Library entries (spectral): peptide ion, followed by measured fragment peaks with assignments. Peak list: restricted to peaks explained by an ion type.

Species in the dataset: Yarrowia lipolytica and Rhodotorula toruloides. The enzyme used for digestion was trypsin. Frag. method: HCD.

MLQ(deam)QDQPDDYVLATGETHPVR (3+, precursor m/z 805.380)
(136.075, 19) Imm-Y, (175.118, 16) y1, (217.136, 60) a2, (243.134, 8) int LQ(deam), (244.092, 8) int QD, (245.131, 21) b2, (371.240, 29) y3, (374.175, 8) b3
(484.251, 12) y9 2+, (491.180, 10) int PDDY, (508.301, 12) y4, (531.784, 8) y10-H2O 2+, (590.247, 8) int PDDYV, (609.347, 11) y5, (745.324, 12) b6, (795.415, 37) y7
(826.402, 9) y15-H2O 2+, (835.418, 100) y15 2+, (890.442, 20) y16-H2O 2+, (896.463, 52) y8, (956.959, 30) y17 2+, (967.502, 66) y9, (1012.472, 18) y18-NH3 2+, (1020.988, 13) y18 2+
(1072.417, 9) b9, (1076.495, 13) y19-H2O 2+, (1080.584, 69) y10, (1085.508, 25) y19 2+, (1179.654, 13) y11, (1235.502, 13) b10, (1334.574, 9) b11, (1342.720, 10) y12
ID confidence: 98%

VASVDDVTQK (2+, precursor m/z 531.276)
(129.102, 2) y1-H2O, (130.086, 1) y1-NH3, (143.118, 38) a2, (147.112, 4) y1, (159.076, 2) int AS, (159.113, 10) int SV-CO, (169.097, 1) int SV-H2O, (171.113, 35) b2
(187.107, 5) int SV, (230.113, 1) int TQ, (240.134, 9) b3-H2O, (257.160, 1) y2-H2O, (258.145, 9) b3, (275.171, 3) y2, (302.134, 1) int SVD, (330.128, 1) int VDD
(339.203, 4) b4-H2O, (376.219, 11) y3, (402.708, 2) y7 2+, (417.161, 1) int SVDD, (431.175, 1) int DDVT, (437.220, 3) y8-H2O 2+, (446.224, 4) y8 2+, (472.738, 7) y9-H2O 2+
(475.287, 6) y4, (481.744, 2) y9 2+, (522.272, 13) precursor-H2O 2+, (590.314, 9) y5, (687.331, 1) y6-H2O, (705.341, 50) y6, (804.409, 18) y7, (873.431, 3) y8-H2O
(874.416, 1) y8-NH3, (891.439, 100) y8, (944.466, 5) y9-H2O, (962.476, 35) y9
ID confidence: 99%

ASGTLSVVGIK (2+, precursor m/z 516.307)
(129.101, 5) y1-H2O, (130.085, 4) y1-NH3, (131.080, 32) a2, (141.065, 5) b2-H2O, (147.112, 17) y1, (159.075, 38) b2, (187.144, 3) int TL-CO, (198.086, 14) b3-H2O
(215.137, 4) int TL, (228.097, 5) int SGT-H2O, (246.108, 5) int SGT, (260.196, 3) y2, (299.134, 11) b4-H2O, (317.145, 12) b4, (317.217, 19) y3, (343.199, 3) int SVVG
(358.240, 5) y7 2+, (399.757, 17) y8-H2O 2+, (402.233, 4) a5, (408.763, 4) y8 2+, (412.218, 9) b5-H2O, (416.286, 14) y4, (428.268, 28) y9-H2O 2+, (430.227, 3) b5
(471.783, 35) y10-H2O 2+, (480.788, 3) y10 2+, (507.302, 50) precursor-H2O 2+, (602.387, 85) y6, (715.470, 69) y7, (816.517, 21) y8, (855.527, 13) y9-H2O, (873.539, 100) y9
(942.560, 7) y10-H2O, (960.569, 22) y10
ID confidence: 99%